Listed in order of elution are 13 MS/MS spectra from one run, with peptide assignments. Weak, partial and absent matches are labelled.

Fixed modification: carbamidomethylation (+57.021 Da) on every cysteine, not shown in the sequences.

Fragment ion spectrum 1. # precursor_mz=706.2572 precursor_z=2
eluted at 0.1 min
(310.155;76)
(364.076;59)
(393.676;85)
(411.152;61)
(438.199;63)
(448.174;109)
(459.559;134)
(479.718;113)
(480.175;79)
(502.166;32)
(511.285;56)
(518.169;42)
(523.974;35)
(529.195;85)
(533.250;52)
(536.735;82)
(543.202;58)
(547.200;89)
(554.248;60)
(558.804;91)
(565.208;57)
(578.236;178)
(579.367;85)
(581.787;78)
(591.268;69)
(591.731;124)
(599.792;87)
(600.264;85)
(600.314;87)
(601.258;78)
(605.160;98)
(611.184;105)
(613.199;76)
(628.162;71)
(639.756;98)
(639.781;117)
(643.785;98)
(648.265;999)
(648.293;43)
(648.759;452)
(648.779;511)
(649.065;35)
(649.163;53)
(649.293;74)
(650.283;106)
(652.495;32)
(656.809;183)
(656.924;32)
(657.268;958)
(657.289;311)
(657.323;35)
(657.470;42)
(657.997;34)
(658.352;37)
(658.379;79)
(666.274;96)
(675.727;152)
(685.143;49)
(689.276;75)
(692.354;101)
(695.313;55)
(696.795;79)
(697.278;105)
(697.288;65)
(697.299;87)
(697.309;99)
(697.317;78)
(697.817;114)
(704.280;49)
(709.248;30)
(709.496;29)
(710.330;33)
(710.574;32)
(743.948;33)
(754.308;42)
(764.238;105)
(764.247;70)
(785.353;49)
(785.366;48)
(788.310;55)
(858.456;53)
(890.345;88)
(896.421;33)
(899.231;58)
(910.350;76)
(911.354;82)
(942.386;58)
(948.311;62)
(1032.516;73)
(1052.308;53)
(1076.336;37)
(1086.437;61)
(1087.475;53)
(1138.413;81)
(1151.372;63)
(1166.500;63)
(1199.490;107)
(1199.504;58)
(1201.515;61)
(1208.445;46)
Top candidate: ASS[Phospho]DADHGAEEDK
Probability: 0.85
Could also be: something else - 0.15
Formula: C51H79N16O29P
Calculated monoisotopic mass: 1410.4936 Da
Precursor error: +4.4 ppm
Measured neutral mass: 1410.500 Da
Explained peaks: y5 591.27, y6 648.29, y7 785.35, y10 1086.44, b7 764.24, y11-H3PO4++ 578.24, b6-H3PO4 529.20, b10-H2O++ 502.17, precursor-H3PO4++ 657.27

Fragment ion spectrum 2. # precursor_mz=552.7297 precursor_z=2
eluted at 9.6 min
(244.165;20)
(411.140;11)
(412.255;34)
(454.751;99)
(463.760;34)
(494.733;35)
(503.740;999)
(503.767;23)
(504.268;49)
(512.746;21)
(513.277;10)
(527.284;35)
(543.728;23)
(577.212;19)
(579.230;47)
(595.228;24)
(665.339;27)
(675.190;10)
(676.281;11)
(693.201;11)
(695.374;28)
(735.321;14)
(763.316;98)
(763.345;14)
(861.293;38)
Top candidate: SRS[Phospho]TT[Phospho]PAPK
Probability: 0.45
Could also be: S[Phospho]RSTT[Phospho]PAPK - 0.25; SRS[Phospho]T[Phospho]TPAPK - 0.15; S[Phospho]RST[Phospho]TPAPK - 0.05
Measured neutral mass: 1103.445 Da
Explained peaks under the best match: y2 244.17, y4 412.26, b3 411.14, b5 693.20, b7 861.29, y7-H3PO4 763.35, b5-H3PO4 595.23, b5-H2O 675.19, b7-H3PO4 763.32, precursor-H3PO4++ 503.74, precursor-H2O++ 543.73

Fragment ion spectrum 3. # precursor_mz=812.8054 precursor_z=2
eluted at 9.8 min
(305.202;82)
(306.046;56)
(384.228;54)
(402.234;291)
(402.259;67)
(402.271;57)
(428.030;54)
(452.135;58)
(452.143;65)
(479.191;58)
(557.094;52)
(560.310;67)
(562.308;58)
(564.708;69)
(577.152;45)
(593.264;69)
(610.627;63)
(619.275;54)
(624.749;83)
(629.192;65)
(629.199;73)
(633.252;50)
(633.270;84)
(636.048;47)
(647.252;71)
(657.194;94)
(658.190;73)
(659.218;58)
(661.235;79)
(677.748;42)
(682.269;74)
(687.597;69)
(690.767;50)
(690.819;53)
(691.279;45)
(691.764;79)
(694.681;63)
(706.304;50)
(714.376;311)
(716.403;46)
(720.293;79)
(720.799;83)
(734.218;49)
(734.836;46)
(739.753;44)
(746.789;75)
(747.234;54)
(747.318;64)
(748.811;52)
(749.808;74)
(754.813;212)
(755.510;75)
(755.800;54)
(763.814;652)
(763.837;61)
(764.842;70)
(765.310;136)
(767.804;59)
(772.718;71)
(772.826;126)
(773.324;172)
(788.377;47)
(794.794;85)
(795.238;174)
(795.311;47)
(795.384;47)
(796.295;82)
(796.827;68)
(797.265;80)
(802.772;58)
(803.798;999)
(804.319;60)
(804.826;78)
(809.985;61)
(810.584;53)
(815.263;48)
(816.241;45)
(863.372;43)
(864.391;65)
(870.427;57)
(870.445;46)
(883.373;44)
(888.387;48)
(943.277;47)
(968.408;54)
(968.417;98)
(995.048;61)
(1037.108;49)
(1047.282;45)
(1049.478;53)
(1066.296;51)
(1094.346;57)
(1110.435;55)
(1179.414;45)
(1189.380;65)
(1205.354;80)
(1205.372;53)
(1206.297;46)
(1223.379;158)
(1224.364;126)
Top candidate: DEDHCSS[Phospho]PGGTPASK
Probability: 0.65
Could also be: DEDHCS[Phospho]SPGGTPASK - 0.30
Measured neutral mass: 1623.596 Da
Explained peaks under the best match: y4 402.23, y6 560.31, y8 714.38, y10 968.41, y12++ 633.25, y13++ 690.77, b5 657.19, b11 1223.38, b14++ 739.75, y4-H2O 384.23, y9-H2O 863.37, y10-H3PO4 870.43, y11-H2O 1110.44, y12-NH3++ 624.75, y14-H3PO4++ 706.30, y14-NH3++ 746.79, b9-H2O 1047.28, b11-H2O 1205.35, b13-H3PO4++ 647.25, a5 629.20, precursor-H3PO4++ 763.81, precursor-H2O++ 803.80

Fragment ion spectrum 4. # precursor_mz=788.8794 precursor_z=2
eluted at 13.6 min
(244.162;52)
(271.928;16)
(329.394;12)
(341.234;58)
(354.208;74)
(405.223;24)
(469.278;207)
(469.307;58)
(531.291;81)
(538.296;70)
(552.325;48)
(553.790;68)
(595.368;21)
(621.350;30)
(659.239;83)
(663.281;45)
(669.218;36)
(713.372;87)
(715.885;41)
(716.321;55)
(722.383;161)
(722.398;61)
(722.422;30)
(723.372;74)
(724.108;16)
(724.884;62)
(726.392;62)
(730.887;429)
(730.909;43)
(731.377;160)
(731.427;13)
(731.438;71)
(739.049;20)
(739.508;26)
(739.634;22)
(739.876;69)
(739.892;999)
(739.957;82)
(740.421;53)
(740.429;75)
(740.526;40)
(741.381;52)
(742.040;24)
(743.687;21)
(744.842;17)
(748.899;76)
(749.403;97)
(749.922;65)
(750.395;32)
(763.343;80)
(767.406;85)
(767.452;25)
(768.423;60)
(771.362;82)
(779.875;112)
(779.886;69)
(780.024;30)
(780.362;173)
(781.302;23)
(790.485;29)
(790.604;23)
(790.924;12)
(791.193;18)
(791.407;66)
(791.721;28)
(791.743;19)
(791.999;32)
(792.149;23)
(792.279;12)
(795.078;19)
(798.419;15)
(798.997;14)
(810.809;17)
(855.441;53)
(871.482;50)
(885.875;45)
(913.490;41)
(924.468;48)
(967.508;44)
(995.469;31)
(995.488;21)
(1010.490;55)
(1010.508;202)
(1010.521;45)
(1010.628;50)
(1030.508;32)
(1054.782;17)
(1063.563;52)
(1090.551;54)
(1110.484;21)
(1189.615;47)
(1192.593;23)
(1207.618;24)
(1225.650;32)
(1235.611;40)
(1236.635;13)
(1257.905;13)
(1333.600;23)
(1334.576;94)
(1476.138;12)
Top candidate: RALPNNTSSS[Phospho]PQPK
Probability: 0.65
Could also be: RALPNNTSS[Phospho]SPQPK - 0.10; RALPNNTS[Phospho]SSPQPK - 0.10
Measured neutral mass: 1575.744 Da
Explained peaks under the best match: y2 244.16, y4 469.28, b3 341.23, b5 552.33, b7 767.41, b12 1333.60, y5-H3PO4 538.30, b7-H2O 749.40, b7-NH3 750.40, b9-NH3 924.47, b10-H3PO4 1010.51, b12-H3PO4 1235.61, precursor-H3PO4++ 739.89, precursor-H2O++ 779.88, precursor-NH3++ 780.36

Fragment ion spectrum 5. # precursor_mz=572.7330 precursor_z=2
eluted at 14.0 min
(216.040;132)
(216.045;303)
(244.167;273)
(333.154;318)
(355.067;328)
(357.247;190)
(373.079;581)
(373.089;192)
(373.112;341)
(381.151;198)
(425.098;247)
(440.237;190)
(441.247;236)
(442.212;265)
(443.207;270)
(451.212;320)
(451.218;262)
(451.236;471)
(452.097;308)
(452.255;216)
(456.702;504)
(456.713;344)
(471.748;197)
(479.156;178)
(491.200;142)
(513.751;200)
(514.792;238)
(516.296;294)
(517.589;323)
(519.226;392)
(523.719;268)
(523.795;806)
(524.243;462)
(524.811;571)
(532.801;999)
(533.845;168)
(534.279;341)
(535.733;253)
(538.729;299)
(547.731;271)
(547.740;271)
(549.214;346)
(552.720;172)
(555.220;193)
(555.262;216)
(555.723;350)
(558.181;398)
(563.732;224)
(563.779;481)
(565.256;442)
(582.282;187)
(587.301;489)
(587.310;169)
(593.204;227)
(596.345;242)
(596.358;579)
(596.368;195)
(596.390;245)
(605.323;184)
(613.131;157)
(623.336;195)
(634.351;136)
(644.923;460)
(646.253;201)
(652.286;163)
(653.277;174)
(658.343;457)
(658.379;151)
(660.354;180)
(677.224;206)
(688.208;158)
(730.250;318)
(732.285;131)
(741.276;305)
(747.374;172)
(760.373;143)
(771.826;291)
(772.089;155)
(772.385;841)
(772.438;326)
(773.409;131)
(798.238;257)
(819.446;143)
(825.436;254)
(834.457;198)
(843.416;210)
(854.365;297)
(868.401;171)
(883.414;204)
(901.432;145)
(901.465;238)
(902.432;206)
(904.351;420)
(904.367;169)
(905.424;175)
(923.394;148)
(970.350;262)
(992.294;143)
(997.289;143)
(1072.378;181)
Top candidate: Y[Phospho]ENAFQHR
Probability: 0.99
Could also be: none close
Formula: C47H66N15O17P
Calculated monoisotopic mass: 1143.4499 Da
Precursor error: +1.4 ppm
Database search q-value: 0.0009
Measured neutral mass: 1143.451 Da
Explained peaks: y3 440.24, y4 587.30, y5 658.34, y6 772.39, y7 901.43, y7++ 451.22, b2 373.08, b7 970.35, y7-H2O 883.41, y7-H2O++ 442.21, b2-H2O 355.07, b5-NH3 688.21, a1 216.04, precursor-H2O++ 563.73

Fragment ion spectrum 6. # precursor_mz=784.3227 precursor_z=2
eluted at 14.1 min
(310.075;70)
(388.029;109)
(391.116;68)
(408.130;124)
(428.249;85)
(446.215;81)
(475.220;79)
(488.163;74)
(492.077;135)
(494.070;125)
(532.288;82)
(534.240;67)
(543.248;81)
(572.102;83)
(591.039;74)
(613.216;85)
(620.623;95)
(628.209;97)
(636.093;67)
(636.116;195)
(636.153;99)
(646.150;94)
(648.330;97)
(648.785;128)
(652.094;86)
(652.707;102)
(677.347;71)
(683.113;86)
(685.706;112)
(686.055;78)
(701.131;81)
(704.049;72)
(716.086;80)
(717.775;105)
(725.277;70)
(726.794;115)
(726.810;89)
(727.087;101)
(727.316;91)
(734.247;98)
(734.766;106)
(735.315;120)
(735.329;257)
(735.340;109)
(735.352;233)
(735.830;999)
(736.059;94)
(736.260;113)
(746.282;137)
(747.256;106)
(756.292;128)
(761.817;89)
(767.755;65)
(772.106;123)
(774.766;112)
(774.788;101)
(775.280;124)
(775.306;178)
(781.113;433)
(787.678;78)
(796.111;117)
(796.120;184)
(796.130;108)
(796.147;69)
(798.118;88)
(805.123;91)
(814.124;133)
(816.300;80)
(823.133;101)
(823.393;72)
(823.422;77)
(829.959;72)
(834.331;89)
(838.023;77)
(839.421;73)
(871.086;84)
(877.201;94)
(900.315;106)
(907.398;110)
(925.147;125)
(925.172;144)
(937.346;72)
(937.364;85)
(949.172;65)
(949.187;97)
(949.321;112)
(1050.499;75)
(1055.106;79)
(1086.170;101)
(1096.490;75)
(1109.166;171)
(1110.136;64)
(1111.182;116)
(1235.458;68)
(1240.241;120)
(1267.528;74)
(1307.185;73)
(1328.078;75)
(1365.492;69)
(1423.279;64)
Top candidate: RYS[Phospho]GSDSDSISEGK
Probability: 0.45
Could also be: RYSGSDS[Phospho]DSISEGK - 0.20; RYSGS[Phospho]DSDSISEGK - 0.20
Measured neutral mass: 1566.631 Da
Explained peaks under the best match: y7 735.35, b11 1235.46, b4-H3PO4 446.22, b5-H2O 613.22, b7-H3PO4 735.32, b9-H3PO4 937.36, precursor-H3PO4++ 735.33, precursor-H2O++ 775.31

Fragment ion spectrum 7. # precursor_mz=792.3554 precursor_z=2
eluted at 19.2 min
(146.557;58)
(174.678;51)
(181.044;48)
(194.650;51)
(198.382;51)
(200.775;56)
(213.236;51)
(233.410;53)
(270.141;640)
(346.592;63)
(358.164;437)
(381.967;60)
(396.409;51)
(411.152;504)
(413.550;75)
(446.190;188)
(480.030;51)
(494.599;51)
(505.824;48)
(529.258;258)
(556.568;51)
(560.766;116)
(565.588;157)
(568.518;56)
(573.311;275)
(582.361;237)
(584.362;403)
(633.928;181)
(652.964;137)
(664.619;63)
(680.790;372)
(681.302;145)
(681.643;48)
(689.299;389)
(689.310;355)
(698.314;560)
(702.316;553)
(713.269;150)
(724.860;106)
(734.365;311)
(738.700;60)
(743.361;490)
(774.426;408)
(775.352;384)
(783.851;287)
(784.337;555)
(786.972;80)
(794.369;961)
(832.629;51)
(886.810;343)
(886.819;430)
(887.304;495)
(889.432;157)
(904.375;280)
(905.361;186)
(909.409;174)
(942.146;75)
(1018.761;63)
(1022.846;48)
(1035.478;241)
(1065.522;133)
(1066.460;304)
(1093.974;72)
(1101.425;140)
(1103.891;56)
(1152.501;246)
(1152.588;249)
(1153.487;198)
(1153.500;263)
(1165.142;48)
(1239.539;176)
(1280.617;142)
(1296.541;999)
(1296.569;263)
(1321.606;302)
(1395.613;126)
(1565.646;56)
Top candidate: STVGSSDNSS[Phospho]PQPLK
Probability: 0.50
Could also be: STVGSSDNS[Phospho]SPQPLK - 0.25; STVGSS[Phospho]DNSSPQPLK - 0.15
Measured neutral mass: 1582.696 Da
Explained peaks under the best match: y5 582.36, y10 1152.50, y11 1239.54, y12 1296.54, y13 1395.61, y13++ 698.31, y13-H2O++ 689.31, b3-H2O 270.14, b10-H3PO4 904.38, precursor-H3PO4++ 743.36, precursor-NH3++ 783.85, y10 iso1 1153.50

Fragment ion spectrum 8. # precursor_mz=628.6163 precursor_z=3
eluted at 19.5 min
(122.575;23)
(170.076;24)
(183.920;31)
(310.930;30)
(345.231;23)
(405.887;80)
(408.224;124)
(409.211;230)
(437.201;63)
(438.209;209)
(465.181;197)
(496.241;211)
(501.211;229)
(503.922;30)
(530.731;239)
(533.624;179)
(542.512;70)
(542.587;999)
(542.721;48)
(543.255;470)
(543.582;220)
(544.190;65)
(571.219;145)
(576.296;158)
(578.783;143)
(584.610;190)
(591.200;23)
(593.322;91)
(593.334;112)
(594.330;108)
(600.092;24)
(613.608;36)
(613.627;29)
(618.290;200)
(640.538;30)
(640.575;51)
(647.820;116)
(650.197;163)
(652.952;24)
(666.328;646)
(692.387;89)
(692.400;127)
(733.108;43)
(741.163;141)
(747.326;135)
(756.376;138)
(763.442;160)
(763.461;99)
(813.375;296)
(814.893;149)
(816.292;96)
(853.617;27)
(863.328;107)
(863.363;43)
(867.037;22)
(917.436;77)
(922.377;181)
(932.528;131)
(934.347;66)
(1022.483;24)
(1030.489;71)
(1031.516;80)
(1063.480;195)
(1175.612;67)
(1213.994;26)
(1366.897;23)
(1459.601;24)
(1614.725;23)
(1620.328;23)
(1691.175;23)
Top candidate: EEPVSS[Phospho]GPEEAVGKSSSK
Probability: 0.45
Could also be: EEPVS[Phospho]SGPEEAVGKSSSK - 0.40
Measured neutral mass: 1882.827 Da
Explained peaks under the best match: y6 593.32, y7 692.39, y8 763.44, y12 1175.61, y16++ 813.38, y16+++ 542.59, b8 863.33, y6-NH3 576.30, y14-H3PO4++ 666.33, b4-H2O 437.20, b14-NH3 1459.60

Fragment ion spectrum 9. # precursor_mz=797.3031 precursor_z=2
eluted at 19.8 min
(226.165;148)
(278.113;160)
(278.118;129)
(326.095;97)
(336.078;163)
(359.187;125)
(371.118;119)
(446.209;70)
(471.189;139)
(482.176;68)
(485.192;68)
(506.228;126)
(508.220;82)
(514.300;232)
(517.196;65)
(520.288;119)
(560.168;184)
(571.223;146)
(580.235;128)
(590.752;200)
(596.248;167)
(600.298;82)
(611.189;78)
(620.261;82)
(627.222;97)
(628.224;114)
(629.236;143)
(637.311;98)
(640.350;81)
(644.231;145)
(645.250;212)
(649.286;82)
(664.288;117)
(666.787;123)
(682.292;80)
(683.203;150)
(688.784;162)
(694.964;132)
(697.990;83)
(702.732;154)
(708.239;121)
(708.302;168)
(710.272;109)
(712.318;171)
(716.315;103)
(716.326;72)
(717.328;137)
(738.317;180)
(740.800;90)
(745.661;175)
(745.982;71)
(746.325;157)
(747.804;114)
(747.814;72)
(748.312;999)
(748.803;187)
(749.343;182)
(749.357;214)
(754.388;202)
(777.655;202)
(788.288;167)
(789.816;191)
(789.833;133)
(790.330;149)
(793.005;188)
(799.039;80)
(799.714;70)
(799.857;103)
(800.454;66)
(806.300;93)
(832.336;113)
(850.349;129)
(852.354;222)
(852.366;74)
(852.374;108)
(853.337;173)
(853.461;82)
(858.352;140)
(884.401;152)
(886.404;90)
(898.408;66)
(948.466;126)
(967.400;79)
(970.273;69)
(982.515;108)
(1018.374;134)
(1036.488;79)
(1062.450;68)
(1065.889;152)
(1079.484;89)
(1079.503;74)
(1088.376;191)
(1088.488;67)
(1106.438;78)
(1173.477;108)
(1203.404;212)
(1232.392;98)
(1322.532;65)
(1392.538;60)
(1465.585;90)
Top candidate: YNLDASEEEDS[Phospho]NK
Probability: 0.75
Could also be: YNLDAS[Phospho]EEEDSNK - 0.15
Measured neutral mass: 1592.592 Da
Explained peaks under the best match: y9 1088.38, y10 1203.40, b2 278.11, b4 506.23, b6 664.29, y7-H3PO4 832.34, precursor-H3PO4++ 748.31, precursor-H2O++ 788.29

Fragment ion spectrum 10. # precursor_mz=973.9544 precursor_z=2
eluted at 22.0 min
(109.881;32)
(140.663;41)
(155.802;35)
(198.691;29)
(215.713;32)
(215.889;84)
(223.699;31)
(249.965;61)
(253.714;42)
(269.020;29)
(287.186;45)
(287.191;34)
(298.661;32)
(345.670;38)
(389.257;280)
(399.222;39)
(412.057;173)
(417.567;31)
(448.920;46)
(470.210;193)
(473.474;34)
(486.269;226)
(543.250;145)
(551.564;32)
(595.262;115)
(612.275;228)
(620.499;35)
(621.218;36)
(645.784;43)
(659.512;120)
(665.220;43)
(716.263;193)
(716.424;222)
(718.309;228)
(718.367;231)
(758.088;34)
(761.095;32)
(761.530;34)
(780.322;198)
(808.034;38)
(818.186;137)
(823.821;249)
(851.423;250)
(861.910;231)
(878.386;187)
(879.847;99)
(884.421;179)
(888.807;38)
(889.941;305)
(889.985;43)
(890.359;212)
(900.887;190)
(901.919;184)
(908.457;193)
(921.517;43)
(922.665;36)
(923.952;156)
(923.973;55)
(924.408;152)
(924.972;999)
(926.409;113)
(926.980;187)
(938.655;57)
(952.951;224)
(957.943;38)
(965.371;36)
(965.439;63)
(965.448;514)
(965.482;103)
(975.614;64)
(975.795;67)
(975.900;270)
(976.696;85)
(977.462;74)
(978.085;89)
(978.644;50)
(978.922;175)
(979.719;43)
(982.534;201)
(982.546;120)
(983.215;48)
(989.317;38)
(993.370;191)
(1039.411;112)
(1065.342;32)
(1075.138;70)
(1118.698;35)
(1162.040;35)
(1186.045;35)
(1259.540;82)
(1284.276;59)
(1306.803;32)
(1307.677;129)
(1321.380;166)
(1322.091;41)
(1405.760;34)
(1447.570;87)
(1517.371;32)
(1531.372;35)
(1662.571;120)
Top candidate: AAQGSQS[Phospho]PTGHEGGTIQLK
Probability: 0.80
Could also be: AAQGSQSPT[Phospho]GHEGGTIQLK - 0.05
Measured neutral mass: 1945.894 Da
Explained peaks under the best match: y7 716.42, y9 982.53, b6 543.25, b10 965.37, b16++ 780.32, b18++ 900.89, y9-NH3 965.48, b7-H3PO4 612.28, precursor-H3PO4++ 924.97, precursor-NH3++ 965.44

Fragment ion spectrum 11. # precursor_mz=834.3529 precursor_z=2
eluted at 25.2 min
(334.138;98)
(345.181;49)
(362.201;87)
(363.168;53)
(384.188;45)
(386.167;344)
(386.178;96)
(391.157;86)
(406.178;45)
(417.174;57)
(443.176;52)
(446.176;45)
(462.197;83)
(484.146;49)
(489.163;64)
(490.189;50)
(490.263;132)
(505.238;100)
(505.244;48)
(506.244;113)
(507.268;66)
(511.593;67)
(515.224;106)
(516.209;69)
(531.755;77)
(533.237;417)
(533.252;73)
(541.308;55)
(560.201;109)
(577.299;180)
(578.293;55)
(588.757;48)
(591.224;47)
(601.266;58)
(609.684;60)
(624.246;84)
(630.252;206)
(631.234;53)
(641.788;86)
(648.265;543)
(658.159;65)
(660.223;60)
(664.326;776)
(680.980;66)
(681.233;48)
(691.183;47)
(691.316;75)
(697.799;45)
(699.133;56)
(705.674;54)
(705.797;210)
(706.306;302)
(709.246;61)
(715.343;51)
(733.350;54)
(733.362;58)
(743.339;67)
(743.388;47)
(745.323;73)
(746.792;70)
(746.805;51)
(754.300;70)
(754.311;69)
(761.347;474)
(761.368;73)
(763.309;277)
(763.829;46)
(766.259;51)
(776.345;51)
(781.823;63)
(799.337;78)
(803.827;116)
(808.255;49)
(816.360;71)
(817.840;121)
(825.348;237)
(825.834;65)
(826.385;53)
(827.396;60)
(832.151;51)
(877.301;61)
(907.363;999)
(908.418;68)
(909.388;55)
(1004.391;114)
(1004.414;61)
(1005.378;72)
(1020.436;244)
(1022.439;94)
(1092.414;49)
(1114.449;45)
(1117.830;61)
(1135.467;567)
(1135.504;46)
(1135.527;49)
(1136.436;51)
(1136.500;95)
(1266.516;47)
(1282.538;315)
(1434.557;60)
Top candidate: AADQFDIY[Phospho]SSQQSK
Probability: 0.99
Could also be: none close
Formula: C68H103N18O29P
Calculated monoisotopic mass: 1666.6876 Da
Precursor error: +2.2 ppm
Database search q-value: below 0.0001
Measured neutral mass: 1666.691 Da
Explained peaks: y3 362.20, y4 490.26, y5 577.30, y6 664.33, y7 907.36, y8 1020.44, y9 1135.47, y10 1282.54, y11++ 705.80, y12++ 763.31, b4 386.17, b5 533.24, b6 648.27, b7 761.35, b8 1004.39, b12 1434.56, y3-NH3 345.18, y12-H2O++ 754.31, b5-H2O 515.22, b5-NH3 516.21, b6-H2O 630.25, b6-NH3 631.23, b7-H2O 743.34, a5 505.24, a7 733.35, precursor-H2O++ 825.35, precursor-NH3++ 825.83, int ADQF 462.20

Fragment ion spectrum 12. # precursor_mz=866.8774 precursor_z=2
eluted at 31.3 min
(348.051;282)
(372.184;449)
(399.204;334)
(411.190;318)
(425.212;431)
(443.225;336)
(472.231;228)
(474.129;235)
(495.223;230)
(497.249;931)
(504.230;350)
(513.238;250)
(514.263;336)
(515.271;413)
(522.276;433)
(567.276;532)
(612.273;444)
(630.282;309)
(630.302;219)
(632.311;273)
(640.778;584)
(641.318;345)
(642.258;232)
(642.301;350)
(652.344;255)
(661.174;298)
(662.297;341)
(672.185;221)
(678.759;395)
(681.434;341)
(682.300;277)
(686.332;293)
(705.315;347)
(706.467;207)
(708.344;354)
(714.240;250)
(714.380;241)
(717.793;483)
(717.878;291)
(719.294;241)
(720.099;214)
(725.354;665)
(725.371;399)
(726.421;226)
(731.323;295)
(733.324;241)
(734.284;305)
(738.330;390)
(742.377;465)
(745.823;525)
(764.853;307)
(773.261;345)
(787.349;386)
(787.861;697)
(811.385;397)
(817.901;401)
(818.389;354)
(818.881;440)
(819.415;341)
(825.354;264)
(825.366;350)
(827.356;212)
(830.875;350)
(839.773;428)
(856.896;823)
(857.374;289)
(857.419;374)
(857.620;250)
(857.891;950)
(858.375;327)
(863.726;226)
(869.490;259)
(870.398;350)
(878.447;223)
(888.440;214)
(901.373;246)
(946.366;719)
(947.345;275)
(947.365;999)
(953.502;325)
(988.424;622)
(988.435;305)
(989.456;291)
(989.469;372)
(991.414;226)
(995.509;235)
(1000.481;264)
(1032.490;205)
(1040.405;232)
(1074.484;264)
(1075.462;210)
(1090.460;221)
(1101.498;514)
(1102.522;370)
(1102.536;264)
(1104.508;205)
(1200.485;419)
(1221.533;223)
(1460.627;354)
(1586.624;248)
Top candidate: [Gln->pyro-Glu]-QGLETFKPDY[Phospho]SEQK
Probability: 0.65
Could also be: something else - 0.35
Measured neutral mass: 1731.740 Da
Explained peaks: y5 734.28, y7 946.37, y9 1221.53, b4 411.19, precursor-H3PO4++ 817.90, precursor-NH3++ 858.38

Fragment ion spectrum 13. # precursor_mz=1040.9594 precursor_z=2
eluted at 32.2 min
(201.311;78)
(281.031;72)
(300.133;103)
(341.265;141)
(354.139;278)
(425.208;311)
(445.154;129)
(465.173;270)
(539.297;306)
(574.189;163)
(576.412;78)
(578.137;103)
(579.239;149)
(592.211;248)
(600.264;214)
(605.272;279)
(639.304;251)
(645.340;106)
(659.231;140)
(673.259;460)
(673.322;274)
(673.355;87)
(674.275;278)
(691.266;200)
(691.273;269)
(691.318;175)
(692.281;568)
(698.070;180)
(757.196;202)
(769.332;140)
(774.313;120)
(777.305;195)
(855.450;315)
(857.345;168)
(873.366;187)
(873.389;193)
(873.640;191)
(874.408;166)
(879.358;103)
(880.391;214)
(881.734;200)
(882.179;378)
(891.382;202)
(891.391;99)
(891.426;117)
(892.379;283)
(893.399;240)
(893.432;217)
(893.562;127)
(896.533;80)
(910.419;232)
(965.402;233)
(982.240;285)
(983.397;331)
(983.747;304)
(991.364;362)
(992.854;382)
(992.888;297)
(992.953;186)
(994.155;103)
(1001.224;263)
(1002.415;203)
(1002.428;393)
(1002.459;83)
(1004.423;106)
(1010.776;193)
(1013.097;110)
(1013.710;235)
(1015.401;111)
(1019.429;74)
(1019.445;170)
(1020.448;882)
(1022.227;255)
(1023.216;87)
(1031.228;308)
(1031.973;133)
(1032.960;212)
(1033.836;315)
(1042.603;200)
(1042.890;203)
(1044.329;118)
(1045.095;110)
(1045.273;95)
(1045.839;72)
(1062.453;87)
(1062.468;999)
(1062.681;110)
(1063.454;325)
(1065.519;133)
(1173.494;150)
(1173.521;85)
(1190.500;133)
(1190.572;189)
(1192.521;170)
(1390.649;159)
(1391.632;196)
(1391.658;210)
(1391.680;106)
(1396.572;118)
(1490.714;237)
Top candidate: CTNSEVTVQPSPY[Phospho]LSYR
Probability: 0.70
Could also be: CTNSEVTVQPSPYLSY[Phospho]R - 0.10; CTNSEVTVQPS[Phospho]PYLSYR - 0.05
Measured neutral mass: 2079.904 Da
Explained peaks under the best match: y3 425.21, y7 965.40, y8 1062.47, y11 1390.65, y15++ 910.42, b5 592.21, b6 691.27, b8 891.39, b9 1019.45, y9-NH3 1173.49, b4-H2O 445.15, b5-H2O 574.19, b6-H2O 673.26, b7-H2O 774.31, b8-H2O 873.37, b9-NH3 1002.42, y11 iso1 1391.66

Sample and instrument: The sample was obtained from Homo sapiens. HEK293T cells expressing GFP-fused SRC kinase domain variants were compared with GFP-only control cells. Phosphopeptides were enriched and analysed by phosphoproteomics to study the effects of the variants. Conditions of this sample: strain: HEK293T; material: cell lysate; extract: TiO2 phosphopeptide enrichment. Protein digestion was performed with trypsin.